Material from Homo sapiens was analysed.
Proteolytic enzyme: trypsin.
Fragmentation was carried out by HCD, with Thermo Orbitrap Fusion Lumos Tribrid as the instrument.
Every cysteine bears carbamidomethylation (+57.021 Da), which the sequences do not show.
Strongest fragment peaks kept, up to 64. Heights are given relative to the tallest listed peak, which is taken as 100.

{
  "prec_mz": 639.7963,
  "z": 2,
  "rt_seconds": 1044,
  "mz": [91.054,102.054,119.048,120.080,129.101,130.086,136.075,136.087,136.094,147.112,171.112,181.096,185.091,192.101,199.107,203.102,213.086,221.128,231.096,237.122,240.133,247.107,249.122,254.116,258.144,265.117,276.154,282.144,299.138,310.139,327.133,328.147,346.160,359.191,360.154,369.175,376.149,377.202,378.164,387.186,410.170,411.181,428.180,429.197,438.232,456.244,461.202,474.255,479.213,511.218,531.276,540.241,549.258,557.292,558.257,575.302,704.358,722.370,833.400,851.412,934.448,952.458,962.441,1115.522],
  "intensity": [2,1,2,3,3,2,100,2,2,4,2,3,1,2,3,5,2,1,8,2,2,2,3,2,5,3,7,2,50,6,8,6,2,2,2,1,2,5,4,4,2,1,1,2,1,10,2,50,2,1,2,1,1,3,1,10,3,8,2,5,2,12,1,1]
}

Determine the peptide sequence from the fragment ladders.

With a charge of 2+, the precursor at m/z 639.7963 amounts to 1277.578 Da as a neutral molecule.

The y series is read from the C-terminus and starts from water plus a proton (19.018):
y1 147.112: +128.094 = K
y2 276.154: +129.042 = E
y3 377.202: +101.048 = T
y4 474.255: +97.053 = P
y5 575.302: +101.047 = T
y6 722.370: +147.068 = F
y7 851.412: +129.042 = E
y8 952.458: +101.046 = T
y9 1115.522: +163.064 = Y
Last y ion to MH+: 163.06 = Y

b series (read from the N-terminus; start 1.007, a proton):
b2 327.133: +326.126 = possibly Y + Y
b3 428.180: +101.047 = T

The assignment is YYTEFTPTEK, and calculation gives its mass as 1277.582 Da.

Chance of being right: 99%
Marked peaks:
102.054: imm(E)
120.080: imm(F)
129.101: y1-H2O
130.086: y1-NH3
136.075: imm(Y)
147.112: y1
171.112: internal TP-CO
181.096: internal TP-H2O
199.107: internal TP
203.102: internal TE-CO
213.086: internal TE-H2O
221.128: internal FT-CO
231.096: internal TE
237.122: internal YT-CO
247.107: internal YT-H2O
249.122: internal FT
258.144: y2-H2O
265.117: internal YT
276.154: y2
299.138: a2
310.139: internal PTE-H2O
327.133: b2
328.147: internal PTE
359.191: y3-H2O
360.154: internal TEF-H2O
377.202: y3
378.164: internal TEF
410.170: b3-H2O
428.180: b3
429.197: internal TPTE
456.244: y4-H2O
474.255: y4
479.213: internal TEFT
549.258: y9-H2O(2+)
557.292: y5-H2O
575.302: y5
704.358: y6-H2O
722.370: y6
833.400: y7-H2O
851.412: y7
934.448: y8-H2O
952.458: y8
1115.522: y9